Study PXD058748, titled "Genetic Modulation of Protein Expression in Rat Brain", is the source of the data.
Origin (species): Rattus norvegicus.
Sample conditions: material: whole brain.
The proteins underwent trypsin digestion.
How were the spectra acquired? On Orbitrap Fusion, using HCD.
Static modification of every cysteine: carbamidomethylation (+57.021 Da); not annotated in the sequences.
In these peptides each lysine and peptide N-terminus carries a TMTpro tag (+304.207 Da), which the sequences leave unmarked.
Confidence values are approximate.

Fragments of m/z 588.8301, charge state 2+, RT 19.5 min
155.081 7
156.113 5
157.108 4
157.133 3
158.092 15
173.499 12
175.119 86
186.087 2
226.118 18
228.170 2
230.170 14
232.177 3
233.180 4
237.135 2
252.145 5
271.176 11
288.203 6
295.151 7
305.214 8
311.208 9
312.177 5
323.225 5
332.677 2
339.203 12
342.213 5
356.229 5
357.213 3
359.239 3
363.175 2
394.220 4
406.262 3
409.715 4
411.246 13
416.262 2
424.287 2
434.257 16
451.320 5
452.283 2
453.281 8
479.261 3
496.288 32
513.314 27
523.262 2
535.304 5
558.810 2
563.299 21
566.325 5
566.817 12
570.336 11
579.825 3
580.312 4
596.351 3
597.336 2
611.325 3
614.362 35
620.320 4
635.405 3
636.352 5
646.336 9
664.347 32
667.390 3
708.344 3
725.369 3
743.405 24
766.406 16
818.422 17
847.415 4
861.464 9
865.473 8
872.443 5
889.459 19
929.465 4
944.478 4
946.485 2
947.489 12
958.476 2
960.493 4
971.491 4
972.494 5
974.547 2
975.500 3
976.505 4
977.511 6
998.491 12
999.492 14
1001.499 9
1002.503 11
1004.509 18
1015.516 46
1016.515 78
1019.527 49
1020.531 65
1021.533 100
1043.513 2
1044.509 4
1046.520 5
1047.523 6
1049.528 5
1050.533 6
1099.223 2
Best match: EETPGALR - confident
Molecular formula: C44[13C]7H86N12[15N]2O17
Calculated monoisotopic mass: 1175.6471 Da
Backbone bonds with an ion: 7 of 7
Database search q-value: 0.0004
Observed mass: 1175.646 Da
Annotation: 175.119 is y1+, 288.203 is y2+, 359.239 is y3+, 416.262 is y4+, 513.314 is y5+, 614.362 is y6+, 743.405 is y7+, 434.257 is b1+, 563.299 is b2+, 664.347 is b3+, 818.422 is b5+, 889.459 is b6+, 157.108 is y1-H2O+, 158.092 is y1-NH3+, 271.176 is y2-NH3+, 342.213 is y3-NH3+, 496.288 is y5-NH3+, 596.351 is y6-H2O+, 597.336 is y6-NH3+, 646.336 is b3-H2O+, 406.262 is a1+, 535.304 is a2+, 636.352 is a3+, 861.464 is a6+, 579.825 is prec-H2O++, 580.312 is prec-NH3++, 226.118 is PGA internal, 339.203 is PGAL internal, 305.214 is tag ion